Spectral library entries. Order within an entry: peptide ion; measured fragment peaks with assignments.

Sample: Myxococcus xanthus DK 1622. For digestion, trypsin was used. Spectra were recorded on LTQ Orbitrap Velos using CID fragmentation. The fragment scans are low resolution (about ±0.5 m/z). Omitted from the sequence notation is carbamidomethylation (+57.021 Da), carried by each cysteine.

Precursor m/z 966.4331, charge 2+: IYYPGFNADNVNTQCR
m/z: 335.20; Int: 0.027 [y2]
m/z: 463.18; Int: 0.034 [y3]
m/z: 564.29; Int: 0.033 [y4]
m/z: 602.19; Int: 0.041
m/z: 640.53; Int: 0.031
m/z: 678.29; Int: 0.142 [y5]
m/z: 679.18; Int: 0.030 [y5 M+1]
m/z: 681.24; Int: 0.027
m/z: 721.31; Int: 0.028
m/z: 738.29; Int: 0.128
m/z: 741.44; Int: 0.044 [b6]
m/z: 746.96; Int: 1.000 [y13++]
m/z: 747.70; Int: 0.101
m/z: 777.77; Int: 0.050
m/z: 781.49; Int: 0.034
m/z: 790.63; Int: 0.028
m/z: 791.75; Int: 0.074
m/z: 793.59; Int: 0.025
m/z: 794.66; Int: 0.026
m/z: 810.44; Int: 0.065
m/z: 813.37; Int: 0.038
m/z: 819.69; Int: 0.027
m/z: 828.54; Int: 0.449 [y14++]
m/z: 833.42; Int: 0.028
m/z: 839.56; Int: 0.034
m/z: 850.52; Int: 0.046
m/z: 851.50; Int: 0.038
m/z: 861.24; Int: 0.032
m/z: 873.15; Int: 0.030
m/z: 877.57; Int: 0.034
m/z: 891.47; Int: 0.113 [y7]
m/z: 892.32; Int: 0.038 [y7 M+1]
m/z: 903.89; Int: 0.035
m/z: 904.78; Int: 0.335
m/z: 905.71; Int: 0.049
m/z: 913.67; Int: 0.042
m/z: 921.60; Int: 0.070
m/z: 922.47; Int: 0.040
m/z: 923.40; Int: 0.029
m/z: 926.64; Int: 0.047 [b8]
m/z: 930.57; Int: 0.039
m/z: 936.69; Int: 0.031
m/z: 943.52; Int: 0.055
m/z: 944.52; Int: 0.027
m/z: 947.48; Int: 0.107
m/z: 948.40; Int: 0.220
m/z: 949.43; Int: 0.143
m/z: 950.30; Int: 0.026
m/z: 956.63; Int: 0.024
m/z: 1006.51; Int: 0.060 [y8]
m/z: 1007.58; Int: 0.028 [y8 M+1]
m/z: 1077.53; Int: 0.047 [y9]
m/z: 1078.61; Int: 0.028 [y9 M+1]
m/z: 1120.60; Int: 0.133
m/z: 1121.64; Int: 0.074
m/z: 1122.62; Int: 0.030
m/z: 1191.70; Int: 0.119 [y10]
m/z: 1192.62; Int: 0.046 [y10 M+1]
m/z: 1254.55; Int: 0.045 [b11]
m/z: 1255.66; Int: 0.030 [b11 M+1]
m/z: 1338.56; Int: 0.032 [y11]
m/z: 1395.75; Int: 0.036 [y12]
m/z: 1492.72; Int: 0.230 [y13]
m/z: 1493.85; Int: 0.061 [y13 M+1]
Assignment confidence: high

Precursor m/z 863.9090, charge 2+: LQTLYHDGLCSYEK
m/z: 310.23; Int: 0.152
m/z: 325.12; Int: 0.130 [b3-H2O]
m/z: 326.02; Int: 0.112
m/z: 343.15; Int: 0.113 [b3]
m/z: 423.37; Int: 0.163
m/z: 441.11; Int: 0.360
m/z: 442.15; Int: 0.097
m/z: 526.25; Int: 0.293 [y4]
m/z: 527.40; Int: 0.103 [y4 M+1]
m/z: 550.34; Int: 0.241
m/z: 554.33; Int: 0.276
m/z: 635.31; Int: 0.162
m/z: 636.39; Int: 0.166
m/z: 637.40; Int: 0.181
m/z: 652.34; Int: 0.259
m/z: 693.51; Int: 0.178
m/z: 717.40; Int: 0.105
m/z: 726.39; Int: 0.096 [b12++]
m/z: 732.35; Int: 0.095
m/z: 734.49; Int: 0.204
m/z: 743.44; Int: 0.323 [y12++]
m/z: 748.37; Int: 0.133
m/z: 749.40; Int: 0.224
m/z: 751.26; Int: 0.114
m/z: 755.19; Int: 0.107
m/z: 756.46; Int: 0.184 [b6]
m/z: 757.37; Int: 0.116 [b6 M+1]
m/z: 765.64; Int: 0.129
m/z: 773.41; Int: 0.146
m/z: 774.43; Int: 0.132
m/z: 776.59; Int: 0.103
m/z: 789.55; Int: 0.151
m/z: 791.68; Int: 0.097
m/z: 799.30; Int: 0.115 [y6]
m/z: 818.47; Int: 0.105
m/z: 819.51; Int: 0.139
m/z: 820.59; Int: 0.170
m/z: 828.53; Int: 0.174
m/z: 833.44; Int: 0.106
m/z: 835.50; Int: 0.126
m/z: 836.72; Int: 0.102
m/z: 841.75; Int: 0.148
m/z: 845.49; Int: 0.766
m/z: 846.43; Int: 1.000
m/z: 847.36; Int: 0.310
m/z: 854.05; Int: 0.187
m/z: 855.10; Int: 0.134
m/z: 903.64; Int: 0.102
m/z: 953.62; Int: 0.194
m/z: 954.67; Int: 0.118
m/z: 971.40; Int: 0.374 [y8]
m/z: 1075.67; Int: 0.095
m/z: 1090.76; Int: 0.132
m/z: 1108.52; Int: 0.585 [y9]
m/z: 1109.48; Int: 0.313 [y9 M+1]
m/z: 1201.78; Int: 0.122
m/z: 1271.53; Int: 0.479 [y10]
m/z: 1272.56; Int: 0.286 [y10 M+1]
m/z: 1384.63; Int: 0.113 [y11]
m/z: 1385.65; Int: 0.106 [y11 M+1]
m/z: 1451.81; Int: 0.106 [b12]
m/z: 1485.91; Int: 0.185
m/z: 1486.72; Int: 0.094
m/z: 1580.90; Int: 0.119
Assignment confidence: high